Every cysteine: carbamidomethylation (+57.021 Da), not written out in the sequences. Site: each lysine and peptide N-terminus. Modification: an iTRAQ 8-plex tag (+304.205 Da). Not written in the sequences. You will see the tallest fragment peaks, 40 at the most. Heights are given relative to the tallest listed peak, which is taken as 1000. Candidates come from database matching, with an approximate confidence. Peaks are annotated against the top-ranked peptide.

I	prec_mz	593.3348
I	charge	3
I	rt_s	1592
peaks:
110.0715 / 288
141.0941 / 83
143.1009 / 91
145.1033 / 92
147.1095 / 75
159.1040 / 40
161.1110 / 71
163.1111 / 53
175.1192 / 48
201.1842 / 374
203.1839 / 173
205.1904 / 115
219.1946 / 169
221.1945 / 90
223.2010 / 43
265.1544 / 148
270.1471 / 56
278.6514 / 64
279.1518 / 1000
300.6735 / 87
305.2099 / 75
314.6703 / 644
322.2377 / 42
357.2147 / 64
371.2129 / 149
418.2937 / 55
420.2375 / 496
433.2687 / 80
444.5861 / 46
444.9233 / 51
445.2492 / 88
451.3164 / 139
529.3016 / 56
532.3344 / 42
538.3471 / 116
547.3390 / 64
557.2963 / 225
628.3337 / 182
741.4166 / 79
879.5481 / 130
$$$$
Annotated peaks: y(1) at 451.3164, y(2) at 538.3471, b(1) at 420.2375, b(2) at 557.2963, b(2)²⁺ at 279.1518, b(3) at 628.3337, b(3)²⁺ at 314.6703, b(4) at 741.4166, b(4)²⁺ at 371.2129, b(2)-H2O²⁺ at 270.1471, a(2) at 529.3016, imm(H) at 110.0715, intact tag at 305.2099
Hits:
- DHALLEEQSK [firm, 99%]
PTMs: only the fixed ones | Precursor error: -0.3 ppm | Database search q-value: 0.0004 | Observed mass: 1776.983 Da | Residues the ladder does not order: L5-Q8

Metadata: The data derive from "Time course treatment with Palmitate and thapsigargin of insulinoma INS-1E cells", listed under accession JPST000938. The sample was sourced from Rattus rattus. Conditions of this sample: material: INS-1E insulinoma cells; strain: INS-1E. The digestion used trypsin. Instrument: LTQ Orbitrap Velos (fragmentation by HCD).